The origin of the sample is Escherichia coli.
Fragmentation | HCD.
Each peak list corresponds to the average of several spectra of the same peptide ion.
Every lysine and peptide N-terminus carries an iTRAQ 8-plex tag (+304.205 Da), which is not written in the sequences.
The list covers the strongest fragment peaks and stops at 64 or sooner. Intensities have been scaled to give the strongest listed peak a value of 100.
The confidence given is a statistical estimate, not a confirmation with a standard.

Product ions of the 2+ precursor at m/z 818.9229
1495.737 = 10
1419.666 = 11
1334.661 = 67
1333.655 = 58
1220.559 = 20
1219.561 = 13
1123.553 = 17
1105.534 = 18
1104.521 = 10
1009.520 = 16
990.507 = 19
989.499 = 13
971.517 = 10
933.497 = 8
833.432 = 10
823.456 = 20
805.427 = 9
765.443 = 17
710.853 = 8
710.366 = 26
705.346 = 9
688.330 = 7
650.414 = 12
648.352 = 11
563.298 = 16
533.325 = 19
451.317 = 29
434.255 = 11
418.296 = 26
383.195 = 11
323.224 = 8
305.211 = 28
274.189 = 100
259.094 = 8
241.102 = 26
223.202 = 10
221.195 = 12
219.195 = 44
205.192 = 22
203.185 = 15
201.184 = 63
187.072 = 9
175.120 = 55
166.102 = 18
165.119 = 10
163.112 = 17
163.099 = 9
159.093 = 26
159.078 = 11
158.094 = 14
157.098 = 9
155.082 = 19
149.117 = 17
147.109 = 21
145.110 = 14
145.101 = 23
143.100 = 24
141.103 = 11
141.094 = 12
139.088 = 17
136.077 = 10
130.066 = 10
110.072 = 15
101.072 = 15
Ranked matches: {"LDDNAVWTGWR": "secure, 99%"}
Calculated monoisotopic mass: 1635.8312 Da; Protein's organism: Escherichia coli
What each peak is:
1495.737 = 10 <none>
1419.666 = 11 <none>
1334.661 = 67 <none>
1333.655 = 58 <none>
1220.559 = 20 <none>
1219.561 = 13 <y_10>
1123.553 = 17 <none>
1105.534 = 18 <none>
1104.521 = 10 <y_9>
1009.520 = 16 <none>
990.507 = 19 <none>
989.499 = 13 <y_8>
971.517 = 10 <none>
933.497 = 8 <none>
833.432 = 10 <b_5>
823.456 = 20 <none>
805.427 = 9 <a_5>
765.443 = 17 <none>
710.853 = 8 <none>
710.366 = 26 <none>
705.346 = 9 <y_5>
688.330 = 7 <y_5-NH3>
650.414 = 12 <none>
648.352 = 11 <b_3>
563.298 = 16 <none>
533.325 = 19 <b_2>
451.317 = 29 <none>
434.255 = 11 <none>
418.296 = 26 <b_1>
383.195 = 11 <none>
323.224 = 8 <none>
305.211 = 28 <cleaved tag>
274.189 = 100 <none>
259.094 = 8 <none>
241.102 = 26 <none>
223.202 = 10 <none>
221.195 = 12 <none>
219.195 = 44 <none>
205.192 = 22 <none>
203.185 = 15 <none>
201.184 = 63 <none>
187.072 = 9 <none>
175.120 = 55 <y_1>
166.102 = 18 <none>
165.119 = 10 <none>
163.112 = 17 <none>
163.099 = 9 <none>
159.093 = 26 <imm. W>
159.078 = 11 <none>
158.094 = 14 <y_1-NH3>
157.098 = 9 <none>
155.082 = 19 <none>
149.117 = 17 <none>
147.109 = 21 <none>
145.110 = 14 <none>
145.101 = 23 <none>
143.100 = 24 <none>
141.103 = 11 <none>
141.094 = 12 <none>
139.088 = 17 <none>
136.077 = 10 <none>
130.066 = 10 <none>
110.072 = 15 <none>
101.072 = 15 <none>